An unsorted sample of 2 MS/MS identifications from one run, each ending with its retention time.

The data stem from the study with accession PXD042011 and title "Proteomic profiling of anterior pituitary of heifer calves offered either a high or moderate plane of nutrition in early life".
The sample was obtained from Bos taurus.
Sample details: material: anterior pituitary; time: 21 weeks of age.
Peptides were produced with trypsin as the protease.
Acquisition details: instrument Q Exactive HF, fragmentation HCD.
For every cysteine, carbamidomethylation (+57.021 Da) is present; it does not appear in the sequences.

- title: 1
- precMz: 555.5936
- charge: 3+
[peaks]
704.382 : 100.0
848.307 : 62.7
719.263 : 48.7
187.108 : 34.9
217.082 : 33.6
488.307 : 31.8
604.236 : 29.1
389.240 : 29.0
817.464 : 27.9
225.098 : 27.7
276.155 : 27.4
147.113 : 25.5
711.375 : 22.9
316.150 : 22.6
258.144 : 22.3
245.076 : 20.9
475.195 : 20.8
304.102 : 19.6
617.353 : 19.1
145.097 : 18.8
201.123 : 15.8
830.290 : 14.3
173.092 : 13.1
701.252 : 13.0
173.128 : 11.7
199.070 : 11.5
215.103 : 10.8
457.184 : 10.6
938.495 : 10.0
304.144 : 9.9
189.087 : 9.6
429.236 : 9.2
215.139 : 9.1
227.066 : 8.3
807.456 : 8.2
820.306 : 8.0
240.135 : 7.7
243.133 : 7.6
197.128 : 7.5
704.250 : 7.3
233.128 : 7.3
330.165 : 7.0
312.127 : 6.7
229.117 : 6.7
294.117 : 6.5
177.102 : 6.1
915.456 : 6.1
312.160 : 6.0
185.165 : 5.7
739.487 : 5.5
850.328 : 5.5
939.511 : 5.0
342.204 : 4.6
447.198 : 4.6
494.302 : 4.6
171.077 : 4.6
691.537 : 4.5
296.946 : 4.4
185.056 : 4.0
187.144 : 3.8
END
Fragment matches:
  704.382 y6
  848.307 b7
  719.263 b6
  217.082 internal SE
  488.307 y4
  604.236 b5
  389.240 y3
  817.464 y7
  225.098 b2
  276.155 y2
  147.113 y1
  316.150 internal SEV
  258.144 y2-18
  245.076 internal ED
  475.195 b4
  617.353 y5
  201.123 internal LS
  830.290 b7-18
  701.252 b6-18
  173.128 internal LS-28
  199.070 internal SE-18
  457.184 b4-18
  189.087 internal SE-28
  429.236 internal LSEV
  215.139 internal EL-28
  227.066 internal ED-18
  820.306 a7
  243.133 internal EL
  330.165 internal ELS
  312.127 b3
  229.117 internal EV
  294.117 b3-18
  342.204 internal EVL
  447.198 a4
Interpretation: HSSYEDELSEVLEK
Match confidence: 0.99
Runners-up: nothing close
Retention time: 60.0 min

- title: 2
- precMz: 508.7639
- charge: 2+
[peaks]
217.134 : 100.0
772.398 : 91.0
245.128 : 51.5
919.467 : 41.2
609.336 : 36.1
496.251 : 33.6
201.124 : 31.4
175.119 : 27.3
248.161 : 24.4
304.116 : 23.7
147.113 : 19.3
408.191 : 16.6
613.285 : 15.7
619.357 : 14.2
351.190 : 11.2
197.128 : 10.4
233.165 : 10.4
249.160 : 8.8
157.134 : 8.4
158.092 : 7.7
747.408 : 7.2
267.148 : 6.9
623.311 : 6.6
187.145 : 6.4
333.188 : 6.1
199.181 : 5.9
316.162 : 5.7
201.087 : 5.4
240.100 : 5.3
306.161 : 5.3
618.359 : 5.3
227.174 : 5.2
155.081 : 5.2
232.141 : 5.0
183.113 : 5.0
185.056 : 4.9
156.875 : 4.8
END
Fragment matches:
  217.134 a2
  772.398 y6
  245.128 b2
  919.467 y7
  609.336 y5
  496.251 y4
  175.119 y1
  408.191 b3
  158.092 y1-17
  333.188 y3
  316.162 y3-17
  232.141 y2
Interpretation: PFYLYTGR
Match confidence: 0.99
Runners-up: nothing close
Retention time: 51.3 min